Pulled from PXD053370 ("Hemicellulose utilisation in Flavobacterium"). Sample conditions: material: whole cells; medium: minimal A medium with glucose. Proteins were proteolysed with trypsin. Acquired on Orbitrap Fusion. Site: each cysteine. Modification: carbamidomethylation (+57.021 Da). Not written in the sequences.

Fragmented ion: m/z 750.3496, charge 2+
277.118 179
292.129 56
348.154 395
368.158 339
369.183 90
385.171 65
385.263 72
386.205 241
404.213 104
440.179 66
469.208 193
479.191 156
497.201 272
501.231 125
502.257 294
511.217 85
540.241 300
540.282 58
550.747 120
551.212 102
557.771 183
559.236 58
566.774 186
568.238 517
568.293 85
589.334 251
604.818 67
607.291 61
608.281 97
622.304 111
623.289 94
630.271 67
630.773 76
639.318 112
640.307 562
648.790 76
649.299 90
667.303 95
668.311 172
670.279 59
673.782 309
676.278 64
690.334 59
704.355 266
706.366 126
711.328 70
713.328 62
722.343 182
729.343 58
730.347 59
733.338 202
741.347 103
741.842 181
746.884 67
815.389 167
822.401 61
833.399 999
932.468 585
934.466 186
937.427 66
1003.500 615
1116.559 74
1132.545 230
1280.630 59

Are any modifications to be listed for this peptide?
Nope.

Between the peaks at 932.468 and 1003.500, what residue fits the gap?
Difference 71.032, in line with alanine (A) (residue mass 71.037).

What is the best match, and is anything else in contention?
GYFEAVEDGKEAGK
Match confidence: 99%

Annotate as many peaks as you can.
internal-FE: 277.118
internal-FEA: 348.154
b3: 368.158
y4-H2O: 386.205
y4: 404.213
internal-YFE: 440.179
a4: 469.208
b4-H2O: 479.191
b4: 497.201
y10(2+): 502.257
internal-YFEA: 511.217
b10-NH3(2+): 540.241
y11-H2O(2+): 557.771
y11(2+): 566.774
b5: 568.238
y6: 589.334
y12(2+): 640.307
b12(2+): 648.790
b6-H2O: 649.299
b6: 667.303
y7: 704.355
y13-NH3(2+): 713.328
precursor-H2O(2+): 741.347
precursor-NH3(2+): 741.842
y8-H2O: 815.389
y8: 833.399
y9: 932.468
y10: 1003.500
y11: 1132.545

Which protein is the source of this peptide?
N-acetyltransferase GCN5 (SAMN02927916_1189, A0ABY0LFM0, Flavobacterium anhuiense), residues 12 to 25; the same sequence is also encoded elsewhere (other genes: 1).